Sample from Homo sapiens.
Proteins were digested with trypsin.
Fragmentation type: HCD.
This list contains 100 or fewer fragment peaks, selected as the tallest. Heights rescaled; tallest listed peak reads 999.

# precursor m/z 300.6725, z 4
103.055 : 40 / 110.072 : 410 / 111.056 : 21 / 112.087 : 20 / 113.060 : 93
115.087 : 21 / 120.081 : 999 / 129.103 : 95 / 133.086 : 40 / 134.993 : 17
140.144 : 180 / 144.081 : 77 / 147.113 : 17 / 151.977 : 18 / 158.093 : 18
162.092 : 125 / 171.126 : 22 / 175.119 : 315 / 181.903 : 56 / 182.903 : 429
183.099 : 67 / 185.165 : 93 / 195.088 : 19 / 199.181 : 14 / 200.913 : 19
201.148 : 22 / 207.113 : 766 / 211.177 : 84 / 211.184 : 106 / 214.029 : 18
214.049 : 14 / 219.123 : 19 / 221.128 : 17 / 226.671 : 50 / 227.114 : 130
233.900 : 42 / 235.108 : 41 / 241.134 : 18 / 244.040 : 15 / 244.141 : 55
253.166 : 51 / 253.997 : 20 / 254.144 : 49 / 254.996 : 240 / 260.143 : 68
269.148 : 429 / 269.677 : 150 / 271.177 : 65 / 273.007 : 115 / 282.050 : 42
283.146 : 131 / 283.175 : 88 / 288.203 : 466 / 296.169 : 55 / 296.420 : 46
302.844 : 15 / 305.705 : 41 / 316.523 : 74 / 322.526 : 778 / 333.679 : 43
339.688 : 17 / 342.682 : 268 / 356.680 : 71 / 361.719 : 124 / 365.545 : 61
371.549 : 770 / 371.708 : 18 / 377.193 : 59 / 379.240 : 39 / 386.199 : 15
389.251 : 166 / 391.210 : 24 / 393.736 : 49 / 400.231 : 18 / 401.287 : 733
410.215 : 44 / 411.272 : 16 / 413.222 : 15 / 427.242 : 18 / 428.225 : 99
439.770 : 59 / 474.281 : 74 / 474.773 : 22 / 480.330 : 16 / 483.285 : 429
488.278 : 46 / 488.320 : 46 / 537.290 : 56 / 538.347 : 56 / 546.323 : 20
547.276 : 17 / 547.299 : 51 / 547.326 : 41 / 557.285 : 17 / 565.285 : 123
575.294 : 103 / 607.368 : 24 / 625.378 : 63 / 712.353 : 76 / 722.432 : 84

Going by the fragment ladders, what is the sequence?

The precursor, m/z 300.6725 with charge state 4+, has neutral mass 1198.661 Da.

Starting from water plus a proton (19.018), the y series reads from the C-terminus:
y1 175.119: +156.101 = R
y2 288.203: +113.084 = L/I
y3 401.287: +113.084 = L/I
y4 538.347: +137.060 = H
y5 625.378: +87.031 = S
y6 722.432: +97.054 = P
The last y ion falls 477.24 short of MH+, which corresponds to an open gap

b ladder, read from the N-terminal end, beginning with a proton (1.007):
b2 235.108: +234.101 = tentatively A + Y, or F + S, or H + P, order unknown
b ion 575.294: +340.186 = an open gap

Between the cleavages of b 235.108 and y 722.432, by the precursor mass: 243.14 = tentatively D + K, or R + S, order unknown

Together the steps give <234.101><243.14>PSHLLR, with each open stretch written as its mass. L stands for leucine or isoleucine, which have the same mass.

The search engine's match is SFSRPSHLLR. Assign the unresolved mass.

234.101 = SF (calculated 234.100)
243.14 = SR (calculated 243.133)
Total: 1198.657 Da calculated, 1198.661 Da from the precursor.

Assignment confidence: secure, 99%
Peak labels: 110.072: immonium H | 112.087: immonium R-NH3 | 120.081: immonium F | 158.093: y1-NH3 | 175.119: y1 | 201.148: y3^2+ | 207.113: a2 | 235.108: b2 | 244.141: internal-SR | 269.677: y4^2+ | 271.177: y2-NH3 | 288.203: y2 | 296.169: p-H2O^4+ | 296.420: p-H2O^4+ isotope | 322.526: y8^3+ | 361.719: y6^2+ | 371.549: y9^3+ | 391.210: internal-FSR | 401.287: y3 | 428.225: internal-SRPS | 439.770: y7^2+ | 474.281: y8-H2O^2+ | 474.773: y8-NH3^2+ | 483.285: y8^2+ | 538.347: y4 | 547.299: a5 | 557.285: b5-H2O | 575.294: b5 | 607.368: y5-H2O | 625.378: y5 | 722.432: y6